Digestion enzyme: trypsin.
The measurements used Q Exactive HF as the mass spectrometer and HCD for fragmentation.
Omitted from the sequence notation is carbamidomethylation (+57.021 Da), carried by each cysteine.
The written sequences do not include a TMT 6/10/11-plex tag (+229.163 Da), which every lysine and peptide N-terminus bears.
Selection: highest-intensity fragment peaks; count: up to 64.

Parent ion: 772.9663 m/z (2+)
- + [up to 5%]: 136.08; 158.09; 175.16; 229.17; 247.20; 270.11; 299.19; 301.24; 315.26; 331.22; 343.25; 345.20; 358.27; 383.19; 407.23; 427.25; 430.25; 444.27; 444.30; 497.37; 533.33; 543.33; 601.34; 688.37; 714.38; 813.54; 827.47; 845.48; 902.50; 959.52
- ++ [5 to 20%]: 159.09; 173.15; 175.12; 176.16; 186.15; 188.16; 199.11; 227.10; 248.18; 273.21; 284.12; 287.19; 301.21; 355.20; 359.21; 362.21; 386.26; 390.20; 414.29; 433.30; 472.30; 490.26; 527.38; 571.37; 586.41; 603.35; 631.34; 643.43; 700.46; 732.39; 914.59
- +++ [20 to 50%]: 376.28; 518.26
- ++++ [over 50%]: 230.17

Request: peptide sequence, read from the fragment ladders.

The precursor sits at m/z 772.9663 with charge 2+, so the neutral mass is 1543.918 Da.

The y ladder begins at 19.018 (water plus a proton) and is read from the C-terminus:
y1 376.28: +357.26 = K(+229.16)
y3 586.41: +210.13 = a gap that fits L/I + P (order open)
y4 643.43: +57.02 = G
y5 700.46: +57.03 = G
y6 813.54: +113.08 = L/I
y7 914.59: +101.05 = T
Step from the final y ion to the whole peptide (MH+): 630.34 = an open gap

b series, reading in from the N-terminus, initial value a proton (1.007):
b1 390.20: +389.19 = C(+57.02) with the terminal +229.16
b2 518.26: +128.06 = Q
b3 631.34: +113.08 = L/I
b4 732.39: +101.05 = T
b5 845.48: +113.09 = L/I
b6 902.50: +57.02 = G
b7 959.52: +57.02 = G
Step from the final b ion to the whole peptide (MH+ - H2O): 567.39 = an open gap

Putting the steps together: CQLTLGG[210.13 Da]K. This is not a full sequence. L = Leu or Ile.

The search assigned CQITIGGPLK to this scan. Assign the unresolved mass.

210.13 Da is PL, whose residues add up to 210.137.
Peptide mass: 1543.916 Da (calculated).

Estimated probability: 0.99
Fragment matches: whole tag (230.17) | y1-H2O (358.27) | a1 (362.21) | y1 (376.28) | b1 (390.20) | a2 (490.26) | b2 (518.26) | y3 (586.41) | a3 (603.35) | b3 (631.34) | y4 (643.43) | y5 (700.46) | b4-H2O (714.38) | b4 (732.39) | y6 (813.54) | b5-H2O (827.47) | b5 (845.48) | b6 (902.50) | y7 (914.59) | b7 (959.52)